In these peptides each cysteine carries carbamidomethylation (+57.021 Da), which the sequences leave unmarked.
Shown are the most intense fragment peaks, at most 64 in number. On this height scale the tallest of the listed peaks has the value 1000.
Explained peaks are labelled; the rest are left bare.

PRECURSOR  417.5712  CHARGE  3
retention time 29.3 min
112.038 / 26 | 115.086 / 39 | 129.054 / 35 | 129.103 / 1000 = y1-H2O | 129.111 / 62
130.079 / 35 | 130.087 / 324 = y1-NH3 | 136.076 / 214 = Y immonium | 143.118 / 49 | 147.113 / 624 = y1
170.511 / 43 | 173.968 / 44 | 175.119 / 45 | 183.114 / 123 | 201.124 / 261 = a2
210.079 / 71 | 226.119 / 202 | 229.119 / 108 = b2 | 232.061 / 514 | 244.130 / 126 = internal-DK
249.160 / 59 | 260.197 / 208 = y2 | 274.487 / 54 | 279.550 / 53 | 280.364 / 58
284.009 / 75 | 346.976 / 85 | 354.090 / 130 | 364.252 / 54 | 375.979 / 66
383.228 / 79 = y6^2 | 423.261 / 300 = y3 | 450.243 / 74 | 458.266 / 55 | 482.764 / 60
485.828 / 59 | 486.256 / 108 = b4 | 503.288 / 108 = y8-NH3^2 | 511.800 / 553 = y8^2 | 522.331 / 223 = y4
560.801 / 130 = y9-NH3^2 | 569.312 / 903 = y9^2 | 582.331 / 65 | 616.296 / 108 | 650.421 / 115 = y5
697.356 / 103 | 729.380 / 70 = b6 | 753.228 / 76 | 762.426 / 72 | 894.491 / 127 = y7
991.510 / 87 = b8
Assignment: LDKEDKVYLK
Est. probability: 99%
Formula: C57H95N13O18
Calculated mass: 1249.6918 Da
Precursor error: -0.0 ppm
Share of listed intensity explained: 69%
From protein: Cerebellin-4 (CBLN4, Q9NTU7)
Position in protein: 169-178
Precursor neutral mass: 1249.692 Da
Order not shown by the fragments: none

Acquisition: The biological material was derived from Homo sapiens. Frag. method: HCD.